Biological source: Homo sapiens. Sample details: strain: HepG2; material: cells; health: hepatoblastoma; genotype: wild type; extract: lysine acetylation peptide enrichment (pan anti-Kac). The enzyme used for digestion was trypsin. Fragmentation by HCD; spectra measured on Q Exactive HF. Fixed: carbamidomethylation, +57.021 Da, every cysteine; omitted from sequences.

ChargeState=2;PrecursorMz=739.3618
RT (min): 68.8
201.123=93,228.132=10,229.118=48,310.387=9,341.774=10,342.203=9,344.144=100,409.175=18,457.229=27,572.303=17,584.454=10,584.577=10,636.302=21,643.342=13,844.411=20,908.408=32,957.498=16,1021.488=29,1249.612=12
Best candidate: DIDILNSAGK[+42.0106]M[+15.9949]DK
How sure: very high
PTMs: acetylation on K10 and oxidation on M11 | Molecular formula: C61H104N16O24S | Error: -2.7 ppm | Share of listed intensity explained: 92% | Backbone bonds with an ion: 6 of 12 | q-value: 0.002
Matched peaks: 409.175 y(3); 636.302 y(5); 908.408 y(8); 1021.488 y(9); 1249.612 y(11); 229.118 b(2); 344.144 b(3); 457.229 b(4); 572.303 y(5)-CH4SO; 643.342 y(6)-CH4SO; 844.411 y(8)-CH4SO; 957.498 y(9)-CH4SO; 201.123 a(2); 228.132 internal-LN; 342.203 internal-IDI